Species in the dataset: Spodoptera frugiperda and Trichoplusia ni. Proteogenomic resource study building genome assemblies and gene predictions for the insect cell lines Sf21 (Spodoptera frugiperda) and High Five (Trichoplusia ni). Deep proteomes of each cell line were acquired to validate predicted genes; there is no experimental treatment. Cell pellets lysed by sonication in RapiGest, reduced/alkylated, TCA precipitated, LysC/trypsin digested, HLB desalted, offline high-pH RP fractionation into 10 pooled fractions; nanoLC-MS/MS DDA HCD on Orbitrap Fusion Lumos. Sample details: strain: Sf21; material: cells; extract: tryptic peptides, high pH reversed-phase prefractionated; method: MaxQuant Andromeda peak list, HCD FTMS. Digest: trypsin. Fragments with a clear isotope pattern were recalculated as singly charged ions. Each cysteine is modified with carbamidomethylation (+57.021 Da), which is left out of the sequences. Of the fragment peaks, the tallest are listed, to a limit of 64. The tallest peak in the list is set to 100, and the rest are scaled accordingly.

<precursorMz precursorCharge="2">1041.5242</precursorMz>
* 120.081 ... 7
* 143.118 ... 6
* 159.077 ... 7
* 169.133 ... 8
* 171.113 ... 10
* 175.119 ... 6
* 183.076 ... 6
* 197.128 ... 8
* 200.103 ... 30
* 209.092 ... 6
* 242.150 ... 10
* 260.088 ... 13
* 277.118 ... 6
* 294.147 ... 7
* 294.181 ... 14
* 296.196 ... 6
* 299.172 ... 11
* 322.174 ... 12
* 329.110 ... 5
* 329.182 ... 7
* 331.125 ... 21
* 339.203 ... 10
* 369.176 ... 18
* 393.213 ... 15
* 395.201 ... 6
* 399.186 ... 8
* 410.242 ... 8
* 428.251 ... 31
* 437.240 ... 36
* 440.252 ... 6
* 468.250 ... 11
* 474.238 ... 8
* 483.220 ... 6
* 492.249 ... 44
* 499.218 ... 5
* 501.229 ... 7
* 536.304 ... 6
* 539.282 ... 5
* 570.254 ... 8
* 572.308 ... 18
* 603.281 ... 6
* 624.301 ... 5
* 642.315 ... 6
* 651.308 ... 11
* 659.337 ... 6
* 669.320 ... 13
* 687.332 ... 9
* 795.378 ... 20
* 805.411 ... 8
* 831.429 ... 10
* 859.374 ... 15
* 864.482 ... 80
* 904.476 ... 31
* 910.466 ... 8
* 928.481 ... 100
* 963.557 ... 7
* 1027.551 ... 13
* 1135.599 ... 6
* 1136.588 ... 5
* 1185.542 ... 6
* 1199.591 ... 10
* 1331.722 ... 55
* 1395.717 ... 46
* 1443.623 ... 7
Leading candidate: GLASGDSVPVGDVPPLEPTM(+15.99)K 99%
PTMs: oxidation on M20
Calculated mass: 2081.0351 Da
Error: -0.6 ppm
Intensity explained: 67%
Cleavages seen: 11 of 20
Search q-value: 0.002
Cleavage: one end was not made by the enzyme
Residues the ladder does not order: G1-L2, G5-D6, S7-V8, P9-V10, G11-D12, P15-E17, P18-T19, M20-K21
Marked peaks: 928.481 is y8, 864.482 is y8-CH4SO, 1331.722 is y13-CH4SO, 1395.717 is y13, 492.249 is y4, 437.240 is internal PPLE, 428.251 is y4-CH4SO, 331.125 is internal ASGD, 369.176 is internal PVGD, 294.181 is internal VPP, 260.088 is internal SGD, 669.320 is b8-H2O, 1027.551 is y9, 1199.591 is y11, 831.429 is y7, 171.113 is b2, 242.150 is b3, 687.332 is b8, 570.254 is b7-H2O, 474.238 is y4-H2O, 910.466 is y8-H2O, 399.186 is internal DSVP, 501.229 is b6, 329.182 is b4, 963.557 is y9-CH4SO, 294.147 is y2, 483.220 is b6-H2O, 277.118 is y2-NH3, 296.196 is internal VPV, 143.118 is a2, 1135.599 is y11-CH4SO, 603.281 is y5-H2O, 659.337 is a8